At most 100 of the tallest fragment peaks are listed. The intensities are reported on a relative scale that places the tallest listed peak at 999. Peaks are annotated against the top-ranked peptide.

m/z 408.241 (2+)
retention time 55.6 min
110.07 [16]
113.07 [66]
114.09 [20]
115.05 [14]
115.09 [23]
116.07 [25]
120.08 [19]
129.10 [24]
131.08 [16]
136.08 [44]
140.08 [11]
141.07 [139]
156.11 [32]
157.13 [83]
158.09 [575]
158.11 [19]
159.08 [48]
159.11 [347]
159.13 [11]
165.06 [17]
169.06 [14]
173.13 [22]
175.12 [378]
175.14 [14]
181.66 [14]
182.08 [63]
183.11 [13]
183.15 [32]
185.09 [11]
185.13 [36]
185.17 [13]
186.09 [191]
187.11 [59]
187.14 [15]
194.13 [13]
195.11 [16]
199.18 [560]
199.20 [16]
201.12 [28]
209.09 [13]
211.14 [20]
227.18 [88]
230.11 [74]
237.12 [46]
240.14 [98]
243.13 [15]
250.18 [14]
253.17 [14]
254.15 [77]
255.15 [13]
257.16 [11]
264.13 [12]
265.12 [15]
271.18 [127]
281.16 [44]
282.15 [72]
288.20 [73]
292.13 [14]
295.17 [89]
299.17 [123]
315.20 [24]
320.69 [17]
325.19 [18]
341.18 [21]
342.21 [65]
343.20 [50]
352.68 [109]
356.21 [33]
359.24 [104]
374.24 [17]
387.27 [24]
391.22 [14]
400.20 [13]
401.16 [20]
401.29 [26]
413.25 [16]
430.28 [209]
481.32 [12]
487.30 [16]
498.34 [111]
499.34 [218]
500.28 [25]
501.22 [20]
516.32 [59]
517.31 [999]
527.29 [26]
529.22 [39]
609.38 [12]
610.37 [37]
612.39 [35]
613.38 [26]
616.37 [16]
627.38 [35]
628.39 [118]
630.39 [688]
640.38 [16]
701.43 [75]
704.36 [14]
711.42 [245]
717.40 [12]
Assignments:
y5	517.31
y6	630.39
a2	158.09
y1	175.12
y4	430.28
b2	186.09
int. SA-18	141.07
a3	271.18
b3	299.17
y3	359.24
int. AL-28	157.13
y7	701.43
int. SAA	230.11
y2	288.20
b3-17	282.15
y3-17	342.21
int. ALSA	343.20
int. SA	159.08
b3-18	281.16
int. AL	185.13
y6-18	612.39
int. LS	201.12
y5-17	500.28
int. LS-28	173.13
int. SA-28	131.08
y4-17	413.25
b2-17	169.06
int. LS-18	183.11
Interpretation: NALSAALR [99%]
Modified residues: none
Elemental formula: C34H62N12O11
Calculated mass: 814.4661 Da
Bond coverage: 7 of 7
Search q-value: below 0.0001
Protein: Probable enoyl-CoA hydratase EchA16 (Enoyl hydrase) (Unsaturated acyl-CoA hydratase) (Crotonase) (echA16, I6YEH6)
Protein positions: 26-33
Organism: Mycobacterium tuberculosis
Precursor neutral mass: 814.467 Da
Order not fixed by the main ion series: none

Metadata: organism=Mycobacterium tuberculosis H37Rv. Enzyme used for proteolysis: trypsin. Measured on Orbitrap Eclipse.